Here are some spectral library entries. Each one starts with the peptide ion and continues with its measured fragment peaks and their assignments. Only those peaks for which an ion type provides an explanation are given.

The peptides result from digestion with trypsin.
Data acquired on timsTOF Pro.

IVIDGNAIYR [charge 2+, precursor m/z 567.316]
921.4690 <100> (y8),
808.3840 <49> (y7),
693.3630 <43> (y6),
1020.5350 <18> (y9),
636.3420 <8> (y5),
904.4480 <7> (y8-NH3),
321.1530 <6> (y2-NH3),
522.2980 <5> (y4),
338.1790 <4> (y2),
791.3590 <3> (y7-NH3),
1002.5300 <3> (y9-H2O),
441.2710 <3> (b4),
396.1870 <2> (y7-NH3++),
356.1890 <2> (int. GNAI),
358.1350 <2> (int. DGNA),
328.1860 <2> (int. VID)
Estimated confidence: almost certain

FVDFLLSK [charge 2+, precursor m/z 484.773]
722.4040 <100> (y6),
821.4720 <80> (y7),
376.1860 <30> (int. DFL),
362.1650 <19> (b3),
607.3790 <18> (y5),
460.3100 <18> (y4),
234.1440 <13> (y2),
347.2250 <12> (y3),
263.1000 <10> (int. DF),
803.4630 <7> (y7-H2O)
Estimated confidence: almost certain